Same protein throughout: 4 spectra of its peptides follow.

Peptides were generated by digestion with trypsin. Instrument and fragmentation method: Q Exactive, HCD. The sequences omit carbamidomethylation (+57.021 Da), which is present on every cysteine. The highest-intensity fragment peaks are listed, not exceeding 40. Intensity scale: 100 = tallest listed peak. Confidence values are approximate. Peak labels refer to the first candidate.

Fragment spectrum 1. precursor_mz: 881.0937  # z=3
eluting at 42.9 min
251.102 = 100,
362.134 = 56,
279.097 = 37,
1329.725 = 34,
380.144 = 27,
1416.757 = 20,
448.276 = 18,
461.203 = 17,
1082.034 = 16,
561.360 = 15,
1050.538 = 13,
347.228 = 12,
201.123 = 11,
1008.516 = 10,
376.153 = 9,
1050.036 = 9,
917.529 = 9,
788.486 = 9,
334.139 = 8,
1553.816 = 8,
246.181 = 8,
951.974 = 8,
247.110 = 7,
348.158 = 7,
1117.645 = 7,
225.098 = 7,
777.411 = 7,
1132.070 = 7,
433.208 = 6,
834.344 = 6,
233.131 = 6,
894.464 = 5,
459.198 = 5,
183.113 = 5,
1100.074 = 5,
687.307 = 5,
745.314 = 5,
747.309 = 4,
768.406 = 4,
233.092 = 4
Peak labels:
* 246.181 = y2
* 347.228 = y3
* 448.276 = y4
* 561.360 = y5
* 788.486 = y7
* 917.529 = y8
* 1117.645 = y10
* 1329.725 = y12
* 1416.757 = y13
* 1553.816 = y14
* 777.411 = y14²⁺
* 894.464 = y16²⁺
* 951.974 = y17²⁺
* 1008.516 = y18²⁺
* 1082.034 = y19²⁺
* 279.097 = b2
* 380.144 = b3
* 768.406 = y14-H2O²⁺
* 1050.036 = y19-CH4SO²⁺
* 362.134 = b3-H2O
* 461.203 = b4-H2O
* 251.102 = a2
* 183.113 = internal-TV-H2O
* 201.123 = internal-TV
* 225.098 = internal-HS
* 247.110 = internal-VM(+15.99)
* 348.158 = internal-TVM(+15.99)
* 376.153 = internal-M(+15.99)ID
* 459.198 = internal-YAHS
* 1050.538 = y19-CH4SO²⁺ M+1
Plausible peptides: {"DYTVM(+15.99)IDYAHSPDSLENILTTVK": "secure"}

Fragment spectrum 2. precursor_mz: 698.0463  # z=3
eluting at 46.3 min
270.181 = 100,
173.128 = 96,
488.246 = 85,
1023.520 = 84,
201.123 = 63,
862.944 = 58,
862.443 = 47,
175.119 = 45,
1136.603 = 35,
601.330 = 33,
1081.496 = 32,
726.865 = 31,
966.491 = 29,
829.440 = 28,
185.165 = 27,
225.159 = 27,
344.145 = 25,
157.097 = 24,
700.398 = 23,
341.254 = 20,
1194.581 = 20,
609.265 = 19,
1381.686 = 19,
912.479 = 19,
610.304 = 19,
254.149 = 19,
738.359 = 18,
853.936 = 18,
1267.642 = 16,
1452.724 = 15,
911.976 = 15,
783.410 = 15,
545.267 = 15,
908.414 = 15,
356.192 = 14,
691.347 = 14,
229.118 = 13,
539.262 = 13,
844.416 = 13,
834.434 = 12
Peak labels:
* 175.119 = y1
* 488.246 = y4
* 601.330 = y5
* 700.398 = y6
* 829.440 = y7
* 966.491 = y8
* 1023.520 = y9
* 1136.603 = y10
* 1267.642 = y11
* 1381.686 = y12
* 691.347 = y12²⁺
* 1452.724 = y13
* 726.865 = y13²⁺
* 783.410 = y14²⁺
* 862.443 = y16²⁺
* 911.976 = y17²⁺
* 157.097 = b2
* 270.181 = b3
* 853.936 = y16-NH3²⁺
* 201.123 = internal-EV-CO
* 229.118 = internal-EV
* 862.944 = y16²⁺ M+1
* 912.479 = y17²⁺ M+1
Plausible peptides: {"VGLVGTIANMIGHEVLPTDR": "secure"}

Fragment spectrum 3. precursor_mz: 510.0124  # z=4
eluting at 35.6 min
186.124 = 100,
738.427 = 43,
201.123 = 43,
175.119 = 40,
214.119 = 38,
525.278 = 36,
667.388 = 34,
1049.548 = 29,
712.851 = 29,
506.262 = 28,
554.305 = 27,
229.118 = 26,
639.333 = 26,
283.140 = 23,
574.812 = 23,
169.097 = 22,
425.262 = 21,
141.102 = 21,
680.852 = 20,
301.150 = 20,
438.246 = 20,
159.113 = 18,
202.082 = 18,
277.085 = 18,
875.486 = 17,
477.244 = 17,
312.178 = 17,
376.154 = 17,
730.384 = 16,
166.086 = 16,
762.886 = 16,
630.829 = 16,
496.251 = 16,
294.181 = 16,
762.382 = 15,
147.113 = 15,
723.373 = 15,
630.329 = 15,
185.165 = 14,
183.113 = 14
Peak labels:
* 175.119 = y1
* 312.178 = y2
* 425.262 = y3
* 554.305 = y4
* 667.388 = y5
* 738.427 = y6
* 875.486 = y7
* 438.246 = y7²⁺
* 1049.548 = y9
* 525.278 = y9²⁺
* 574.812 = y10²⁺
* 639.333 = y11²⁺
* 712.851 = y12²⁺
* 762.382 = y13²⁺
* 214.119 = b2
* 630.329 = y11-H2O²⁺
* 680.852 = y12-CH4SO²⁺
* 730.384 = y13-CH4SO²⁺
* 496.251 = b5-H2O
* 186.124 = a2
* 201.123 = internal-EV-CO
* 202.082 = internal-NS
* 229.118 = internal-EV
* 277.085 = internal-M(+15.99)E
* 283.140 = internal-VNS-H2O
* 301.150 = internal-VNS
* 376.154 = internal-VM(+15.99)E
* 630.829 = y11-H2O²⁺ M+1
* 762.886 = y13²⁺ M+1
Plausible peptides: {"NVNSVVM(+15.99)EVSSHALELHR": "secure"}

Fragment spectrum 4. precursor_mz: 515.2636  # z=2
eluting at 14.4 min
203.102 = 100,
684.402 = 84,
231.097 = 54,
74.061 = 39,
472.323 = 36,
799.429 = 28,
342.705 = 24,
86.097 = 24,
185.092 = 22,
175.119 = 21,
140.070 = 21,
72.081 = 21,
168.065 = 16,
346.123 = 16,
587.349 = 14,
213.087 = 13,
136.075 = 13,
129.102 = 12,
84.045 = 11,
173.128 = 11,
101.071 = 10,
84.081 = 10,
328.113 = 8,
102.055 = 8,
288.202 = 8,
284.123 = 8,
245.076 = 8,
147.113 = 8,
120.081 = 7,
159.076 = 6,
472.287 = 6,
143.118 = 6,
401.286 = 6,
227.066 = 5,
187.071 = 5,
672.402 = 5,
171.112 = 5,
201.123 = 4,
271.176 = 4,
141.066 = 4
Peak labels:
* 175.119 = y1
* 288.202 = y2
* 401.286 = y3
* 472.323 = y4
* 587.349 = y5
* 684.402 = y6
* 342.705 = y6²⁺
* 799.429 = y7
* 231.097 = b2
* 346.123 = b3
* 271.176 = y2-NH3
* 213.087 = b2-H2O
* 328.113 = b3-H2O
* 74.061 = a1
* 203.102 = a2
* 159.076 = internal-DA-CO
* 187.071 = internal-DA
* 227.066 = internal-ED-H2O
* 245.076 = internal-ED
* 284.123 = internal-PDA
* 84.045 = imm E-H2O
* 86.097 = imm L/I
* 102.055 = imm E
Plausible peptides: {"TEDPDAIIR": "secure"}

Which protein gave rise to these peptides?
UDP-N-acetylmuramoyl-L-alanyl-D-glutamate--2,6-diaminopimelate ligase (murE, A3DE31, Acetivibrio thermocellus).

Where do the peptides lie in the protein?
VGLVGTIANMIGHEVLPTDR (132-151), NVNSVVMEVSSHALELHR (170-187), DYTVMIDYAHSPDSLENILTTVK (336-358), TEDPDAIIR (403-411).

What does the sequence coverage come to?
A total of 70 of 485 residues (14%).